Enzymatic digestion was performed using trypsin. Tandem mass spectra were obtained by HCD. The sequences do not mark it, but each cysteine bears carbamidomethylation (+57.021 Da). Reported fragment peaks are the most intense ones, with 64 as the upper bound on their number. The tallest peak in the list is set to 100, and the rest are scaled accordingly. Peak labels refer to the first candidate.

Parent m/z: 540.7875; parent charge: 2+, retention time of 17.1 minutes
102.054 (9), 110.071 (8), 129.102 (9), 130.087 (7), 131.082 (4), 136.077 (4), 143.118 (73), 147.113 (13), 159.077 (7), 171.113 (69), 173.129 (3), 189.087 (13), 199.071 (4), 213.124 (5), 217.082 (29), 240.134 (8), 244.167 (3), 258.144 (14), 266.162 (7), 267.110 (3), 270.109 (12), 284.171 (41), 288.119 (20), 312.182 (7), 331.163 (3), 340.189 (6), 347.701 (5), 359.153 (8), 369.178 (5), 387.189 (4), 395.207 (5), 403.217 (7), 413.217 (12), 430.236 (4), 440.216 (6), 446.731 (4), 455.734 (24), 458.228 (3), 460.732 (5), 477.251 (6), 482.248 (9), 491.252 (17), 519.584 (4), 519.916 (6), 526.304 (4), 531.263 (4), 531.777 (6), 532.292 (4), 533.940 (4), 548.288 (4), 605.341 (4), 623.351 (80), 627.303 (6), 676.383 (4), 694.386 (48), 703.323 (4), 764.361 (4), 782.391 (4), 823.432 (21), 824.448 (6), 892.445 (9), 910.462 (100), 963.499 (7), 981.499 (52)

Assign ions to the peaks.
147.113: y(1) +K
284.171: y(2) +H
413.217: y(3) +E
526.304: y(4) +L
623.351: y(5) +P
312.182: y(5)++
694.386: y(6) +A
347.701: y(6)++
823.432: y(7) +E
910.462: y(8) +S
455.734: y(8)++
981.499: y(9) +A
491.252: y(9)++
171.113: b(2) +VA
258.144: b(3) +S
387.189: b(4) +E
458.228: b(5) +A
129.102: y(1)-H2O
130.087: y(1)-NH3
266.162: y(2)-H2O
395.207: y(3)-H2O
605.341: y(5)-H2O
676.383: y(6)-H2O
403.217: y(7)-H2O++
892.445: y(8)-H2O
446.731: y(8)-H2O++
963.499: y(9)-H2O
482.248: y(9)-H2O++
240.134: b(3)-H2O
369.178: b(4)-H2O
440.216: b(5)-H2O
143.118: a(2)
531.777: p-H2O++
131.082: int AS-CO
159.077: int AS
189.087: int SE-CO
199.071: int SE-H2O
217.082: int SE
267.110: int EH
270.109: int ASE-H2O
288.119: int ASE
340.189: int PLE
359.153: int ASEA
102.054: immonium E
110.071: immonium H

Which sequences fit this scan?
VASEAPLEHK, probability 99%

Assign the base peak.
The peak at m/z 910.462 belongs to y(8), i.e. the last 8 residues (SEAPLEHK), charge 1+.